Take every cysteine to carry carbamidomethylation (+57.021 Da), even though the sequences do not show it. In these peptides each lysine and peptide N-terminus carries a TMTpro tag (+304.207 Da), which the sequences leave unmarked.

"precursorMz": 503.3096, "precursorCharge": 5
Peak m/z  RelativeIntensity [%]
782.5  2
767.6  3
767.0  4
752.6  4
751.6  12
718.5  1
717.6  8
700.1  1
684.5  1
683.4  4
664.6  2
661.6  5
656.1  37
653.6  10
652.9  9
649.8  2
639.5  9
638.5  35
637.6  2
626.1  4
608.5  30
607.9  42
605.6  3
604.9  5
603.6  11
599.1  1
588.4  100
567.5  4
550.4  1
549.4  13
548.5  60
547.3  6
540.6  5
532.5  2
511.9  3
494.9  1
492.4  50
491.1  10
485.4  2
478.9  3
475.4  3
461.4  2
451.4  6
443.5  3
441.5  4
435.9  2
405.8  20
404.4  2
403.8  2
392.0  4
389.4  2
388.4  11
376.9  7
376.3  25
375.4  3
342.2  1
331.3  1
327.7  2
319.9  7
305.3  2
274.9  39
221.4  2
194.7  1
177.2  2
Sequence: VYALPEDLVEVKPK
Chance of being right: 0.99
Other contenders: none in contention
Modifications: only the fixed ones
Elemental formula: C99[13C]21H197N19[15N]6O31
Monoisotopic mass: 2511.5134 Da
Cleavages seen: 10 of 13
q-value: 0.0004
Source protein: Plastin-3 (PLS3, P13797)
Species: Homo sapiens
Fragment assignments:
588.4  y_10^3
548.5  y_2
274.9  y_2^2
638.5  b_3
376.3  a_1 or b_4^2
751.6  b_4
603.6  b_8^2
491.1  y_3^2
639.5  b_3 iso1
652.9  b_9^2
717.6  b_10^2
451.4  y_1
752.6  b_4 iso1
767.0  b_11^2
567.5  b_2
404.4  b_1

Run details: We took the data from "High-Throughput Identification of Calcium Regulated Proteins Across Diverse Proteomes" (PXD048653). Biological source: Homo sapiens. Sample conditions: strain: HEK293T; material: cell lysate, soluble fraction after heating; treatment: thermal gradient 42-62 °C (PISA). Proteins were cut into peptides with trypsin. Recorded with CID fragmentation (instrument: Orbitrap Eclipse). MS2 resolution: low (0.5 m/z tolerance).